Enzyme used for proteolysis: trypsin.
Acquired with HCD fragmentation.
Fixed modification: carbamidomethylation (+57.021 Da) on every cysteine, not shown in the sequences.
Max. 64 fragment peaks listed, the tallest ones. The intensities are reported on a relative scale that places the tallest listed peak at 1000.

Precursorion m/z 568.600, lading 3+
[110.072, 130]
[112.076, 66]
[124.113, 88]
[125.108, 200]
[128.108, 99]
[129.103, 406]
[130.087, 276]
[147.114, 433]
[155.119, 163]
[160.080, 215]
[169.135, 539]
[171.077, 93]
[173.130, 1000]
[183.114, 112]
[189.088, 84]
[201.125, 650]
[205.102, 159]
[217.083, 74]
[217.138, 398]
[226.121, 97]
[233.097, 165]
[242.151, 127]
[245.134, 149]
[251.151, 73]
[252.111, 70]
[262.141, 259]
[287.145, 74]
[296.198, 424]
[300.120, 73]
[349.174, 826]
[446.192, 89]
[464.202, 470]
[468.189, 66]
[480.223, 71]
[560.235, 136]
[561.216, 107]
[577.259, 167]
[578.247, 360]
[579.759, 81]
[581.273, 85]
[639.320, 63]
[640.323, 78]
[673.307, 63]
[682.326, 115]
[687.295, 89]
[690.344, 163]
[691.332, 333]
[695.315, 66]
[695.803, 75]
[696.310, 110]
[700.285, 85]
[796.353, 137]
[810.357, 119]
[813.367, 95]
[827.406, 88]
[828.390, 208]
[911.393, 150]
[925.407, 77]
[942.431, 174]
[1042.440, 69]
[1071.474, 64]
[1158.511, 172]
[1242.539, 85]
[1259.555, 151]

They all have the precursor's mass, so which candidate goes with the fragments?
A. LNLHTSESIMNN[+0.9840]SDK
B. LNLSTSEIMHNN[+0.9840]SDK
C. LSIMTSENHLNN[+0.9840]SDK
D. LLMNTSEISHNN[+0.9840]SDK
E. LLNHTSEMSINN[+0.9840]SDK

C fits best.

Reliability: 85%
Peak identities:
m/z 147.114: y(1)+
m/z 262.141: y(2)+
m/z 349.174: y(3)+
m/z 464.202: y(4)+
m/z 578.247: y(5)+
m/z 691.332: y(6)+
m/z 828.390: y(7)+
m/z 942.431: y(8)+
m/z 1071.474: y(9)+
m/z 1158.511: y(10)+
m/z 579.759: y(10)++
m/z 1259.555: y(11)+
m/z 695.803: y(12)++
m/z 201.125: b(2)+
m/z 129.103: y(1)-H2O+
m/z 130.087: y(1)-NH3+
m/z 446.192: y(4)-H2O+
m/z 560.235: y(5)-H2O+
m/z 561.216: y(5)-NH3+
m/z 925.407: y(8)-NH3+
m/z 1242.539: y(11)-NH3+
m/z 687.295: y(12)-NH3++
m/z 183.114: b(2)-H2O+
m/z 296.198: b(3)-H2O+
m/z 173.130: a(2)+
m/z 171.077: TS-H2O internal
m/z 189.088: TS internal
m/z 205.102: MT-CO internal
m/z 217.083: SE internal
m/z 217.138: IM-CO internal
m/z 233.097: MT internal
m/z 245.134: IM internal
m/z 251.151: HL internal
m/z 252.111: NH internal
m/z 468.189: SENH internal
m/z 480.223: HLNN[+0.9840] internal
m/z 110.072: imm H
m/z 696.310: y(12)++ M+1